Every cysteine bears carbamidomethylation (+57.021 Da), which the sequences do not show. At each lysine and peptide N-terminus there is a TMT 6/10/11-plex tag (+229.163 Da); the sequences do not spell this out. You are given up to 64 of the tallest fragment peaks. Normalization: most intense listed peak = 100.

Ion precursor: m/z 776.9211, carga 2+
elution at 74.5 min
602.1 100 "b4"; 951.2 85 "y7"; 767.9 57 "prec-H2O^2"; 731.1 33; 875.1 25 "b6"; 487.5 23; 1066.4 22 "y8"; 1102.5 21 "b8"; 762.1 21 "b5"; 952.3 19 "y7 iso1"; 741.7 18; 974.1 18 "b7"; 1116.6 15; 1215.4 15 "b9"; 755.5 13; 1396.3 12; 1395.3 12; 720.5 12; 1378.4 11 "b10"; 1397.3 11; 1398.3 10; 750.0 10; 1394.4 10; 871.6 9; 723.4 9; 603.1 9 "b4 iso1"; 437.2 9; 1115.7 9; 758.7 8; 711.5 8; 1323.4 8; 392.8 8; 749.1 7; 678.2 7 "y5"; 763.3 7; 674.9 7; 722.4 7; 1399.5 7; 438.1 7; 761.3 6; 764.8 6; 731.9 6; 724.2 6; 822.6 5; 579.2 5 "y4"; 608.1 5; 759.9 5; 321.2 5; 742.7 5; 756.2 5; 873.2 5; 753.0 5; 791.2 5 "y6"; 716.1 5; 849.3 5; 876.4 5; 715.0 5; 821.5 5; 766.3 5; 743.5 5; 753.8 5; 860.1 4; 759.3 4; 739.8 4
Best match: GSLDCLVQIYR
Confidence in the match: near certain, 99%
Not ruled out: n/a
Mods: only the fixed ones; Theoretical neutral mass: 1551.8282 Da; Precursor error: -0.4 ppm; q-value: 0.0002; Source protein: Mitochondrial basic amino acids transporter (Slc25a29, Q8BL03); Residues: 133-143; Residues whose order the peaks leave open: G1-L3

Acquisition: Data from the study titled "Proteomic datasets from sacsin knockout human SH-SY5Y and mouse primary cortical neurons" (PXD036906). Sample organism: Mus musculus. Digestion protease: trypsin. Ion dissociation was performed by CID. Expect fragment mass errors of up to 0.5 m/z.